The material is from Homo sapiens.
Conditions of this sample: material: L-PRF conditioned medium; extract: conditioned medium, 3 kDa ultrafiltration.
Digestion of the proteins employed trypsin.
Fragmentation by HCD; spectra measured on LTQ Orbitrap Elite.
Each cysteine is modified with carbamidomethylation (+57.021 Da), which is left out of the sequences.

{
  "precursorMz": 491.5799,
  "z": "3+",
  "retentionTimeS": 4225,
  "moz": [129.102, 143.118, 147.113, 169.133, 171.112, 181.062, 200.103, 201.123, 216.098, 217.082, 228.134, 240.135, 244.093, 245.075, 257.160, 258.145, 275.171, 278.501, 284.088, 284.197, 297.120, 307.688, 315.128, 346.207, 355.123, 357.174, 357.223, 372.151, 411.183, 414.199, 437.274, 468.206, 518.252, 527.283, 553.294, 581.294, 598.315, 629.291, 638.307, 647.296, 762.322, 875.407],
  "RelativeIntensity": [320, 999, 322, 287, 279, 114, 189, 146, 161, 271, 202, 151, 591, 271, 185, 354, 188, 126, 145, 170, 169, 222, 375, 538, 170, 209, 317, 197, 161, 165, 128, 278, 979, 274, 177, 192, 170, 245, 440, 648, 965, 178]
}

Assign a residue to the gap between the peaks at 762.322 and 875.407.
The step is 113.085; leucine or isoleucine (L/I) has residue mass 113.084 and matches it.

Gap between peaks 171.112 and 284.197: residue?
The gap comes to 113.085. The residue that fits is leucine or isoleucine (L/I), residue mass 113.084.

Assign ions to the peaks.
| m/z | ion |
|---|---|
| 147.113 | y1 |
| 275.171 | y2 |
| 346.207 | y3 |
| 518.252 | y5 |
| 647.296 | y6 |
| 762.322 | y7 |
| 875.407 | y8 |
| 171.112 | b2 |
| 284.197 | b3 |
| 527.283 | b5 |
| 598.315 | b6 |
| 129.102 | y1-H2O |
| 257.160 | y2-H2O |
| 258.145 | y2-NH3 |
| 629.291 | y6-H2O |
| 581.294 | b6-NH3 |
| 143.118 | a2 |
| 200.103 | internal AQ |
| 216.098 | internal NE-CO |
| 217.082 | internal DE-CO |
| 228.134 | internal IN |
| 244.093 | internal NE |
| 245.075 | internal DE |
| 297.120 | internal NEA-H2O |
| 315.128 | internal NEA |
| 357.174 | internal INE |
| 372.151 | internal GDAQ |

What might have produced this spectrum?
{"GLINEALDEGDAQK": "very strong"}

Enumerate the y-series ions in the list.
y1, y2, y3, y5, y6, y7 and y8.

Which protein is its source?
Ras GTPase-activating-like protein IQGAP1 (IQGAP1, P46940), residues 543 to 556.